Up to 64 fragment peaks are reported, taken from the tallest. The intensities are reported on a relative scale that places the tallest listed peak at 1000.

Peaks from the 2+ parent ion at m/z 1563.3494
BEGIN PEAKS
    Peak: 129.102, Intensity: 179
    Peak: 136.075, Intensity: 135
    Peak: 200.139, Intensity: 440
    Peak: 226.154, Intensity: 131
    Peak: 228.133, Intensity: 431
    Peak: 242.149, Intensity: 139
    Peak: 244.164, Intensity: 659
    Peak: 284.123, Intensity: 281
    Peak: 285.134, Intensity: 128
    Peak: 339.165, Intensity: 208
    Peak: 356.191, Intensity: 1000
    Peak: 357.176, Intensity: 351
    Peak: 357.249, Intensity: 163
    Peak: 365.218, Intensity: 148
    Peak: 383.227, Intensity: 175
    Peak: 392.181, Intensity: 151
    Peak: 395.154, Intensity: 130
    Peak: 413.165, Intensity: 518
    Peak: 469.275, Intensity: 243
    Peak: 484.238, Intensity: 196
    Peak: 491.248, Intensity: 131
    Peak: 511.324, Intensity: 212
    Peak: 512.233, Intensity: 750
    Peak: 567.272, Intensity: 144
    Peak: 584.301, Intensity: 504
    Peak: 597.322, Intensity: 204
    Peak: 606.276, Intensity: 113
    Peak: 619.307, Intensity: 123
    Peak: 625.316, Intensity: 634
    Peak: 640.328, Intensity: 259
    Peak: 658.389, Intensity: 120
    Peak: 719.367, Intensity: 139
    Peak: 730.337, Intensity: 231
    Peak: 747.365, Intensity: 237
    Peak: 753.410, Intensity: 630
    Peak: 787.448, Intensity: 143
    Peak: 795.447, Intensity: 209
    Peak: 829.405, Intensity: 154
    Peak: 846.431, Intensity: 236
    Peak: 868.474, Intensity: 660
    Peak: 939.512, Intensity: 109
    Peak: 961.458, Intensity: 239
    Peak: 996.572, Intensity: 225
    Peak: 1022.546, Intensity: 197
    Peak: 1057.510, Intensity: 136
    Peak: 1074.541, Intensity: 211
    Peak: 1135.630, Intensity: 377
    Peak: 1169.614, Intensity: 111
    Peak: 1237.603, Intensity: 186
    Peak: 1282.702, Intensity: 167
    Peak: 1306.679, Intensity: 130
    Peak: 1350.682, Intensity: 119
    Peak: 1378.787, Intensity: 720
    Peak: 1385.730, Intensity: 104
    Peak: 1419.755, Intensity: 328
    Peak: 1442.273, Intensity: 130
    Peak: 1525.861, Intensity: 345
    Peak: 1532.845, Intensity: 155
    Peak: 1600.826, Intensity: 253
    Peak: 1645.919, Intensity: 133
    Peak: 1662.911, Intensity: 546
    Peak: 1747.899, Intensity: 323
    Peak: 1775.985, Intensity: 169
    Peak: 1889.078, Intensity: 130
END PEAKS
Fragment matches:
y1-H2O: 129.102
Imm-Y: 136.075
a2: 200.139
y2-H2O: 226.154
b2: 228.133
int LQ: 242.149
y2: 244.164
int PGE: 284.123
int HF: 285.134
b3-NH3: 339.165
b3: 356.191
int QLD: 357.176
y3: 357.249
int PVSV: 383.227
int LDY: 392.181
int PGEE: 413.165
b4: 469.275
int LDYV: 491.248
int PVSVK: 511.324
int PGEEV: 512.233
b5-NH3: 567.272
b5: 584.301
int PGEEVI: 625.316
a6: 719.367
b6-NH3: 730.337
b6: 747.365
y7-H2O: 753.410
b7-NH3: 829.405
b7: 846.431
y8: 868.474
b8: 961.458
y9: 996.572
b9-NH3: 1057.510
b9: 1074.541
b20-NH3²⁺: 1169.614
b10: 1237.603
b11: 1350.682
y13: 1378.787
y14: 1525.861
b13: 1600.826
y15: 1662.911
b14: 1747.899
y16: 1775.985
y17: 1889.078
Shortlist:
1. NLQLDYVDLYLIHFPVSVKPGEEVIPK (prob. 99%)
Intensity explained: 80%
Bond coverage: 17 of 26
Observed mass: 3124.684 Da

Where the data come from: Sample origin: Homo sapiens. Sample details: clinical group: histologically normal; time: fetal; material: liver; extract: basic reversed-phase peptide fractionation; method: basic reversed-phase fractionation, LTQ Orbitrap Elite; fraction: 02. The enzyme used for digestion was trypsin. Fragmentation = HCD.